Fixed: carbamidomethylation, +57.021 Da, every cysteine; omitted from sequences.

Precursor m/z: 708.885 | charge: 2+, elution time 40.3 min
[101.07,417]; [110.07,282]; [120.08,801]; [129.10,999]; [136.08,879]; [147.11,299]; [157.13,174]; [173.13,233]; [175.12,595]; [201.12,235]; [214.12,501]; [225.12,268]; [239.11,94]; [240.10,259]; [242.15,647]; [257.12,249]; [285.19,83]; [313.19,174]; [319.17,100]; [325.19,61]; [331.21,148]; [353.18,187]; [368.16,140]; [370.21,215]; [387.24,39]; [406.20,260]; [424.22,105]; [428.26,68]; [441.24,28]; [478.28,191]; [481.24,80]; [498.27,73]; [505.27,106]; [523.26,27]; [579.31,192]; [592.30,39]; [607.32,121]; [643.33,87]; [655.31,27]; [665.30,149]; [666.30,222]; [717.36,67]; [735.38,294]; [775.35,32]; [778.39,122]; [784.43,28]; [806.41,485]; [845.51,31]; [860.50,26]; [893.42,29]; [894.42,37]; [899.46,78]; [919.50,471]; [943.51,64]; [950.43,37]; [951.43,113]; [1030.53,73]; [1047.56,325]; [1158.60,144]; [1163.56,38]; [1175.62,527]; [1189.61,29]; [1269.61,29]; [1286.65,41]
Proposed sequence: LQQQLAQEFGVR [99%]
PTMs: none
Molecular formula: C62H101N19O19
Monoisotopic mass: 1415.7521 Da
Bonds covered: 9 of 11
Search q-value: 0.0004
Neutral mass: 1415.755 Da
Ion assignments: 175.12: y1+, 331.21: y3+, 478.28: y4+, 607.32: y5+, 735.38: y6+, 806.41: y7+, 919.50: y8+, 1047.56: y9+, 1175.62: y10+, 242.15: b2+, 370.21: b3+, 498.27: b4+, 717.36: y6-H2O+, 1030.53: y9-NH3+, 1158.60: y10-NH3+, 579.31: y10-H2O++, 1286.65: y11-NH3+, 643.33: y11-H2O++, 225.12: b2-NH3+, 353.18: b3-NH3+, 481.24: b4-NH3+, 257.12: internal QQ, 313.19: internal QLA, 441.24: internal QQLA, 101.07: imm Q, 120.08: imm F

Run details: Proteolysis: trypsin. The measurements were made on Q Exactive HF.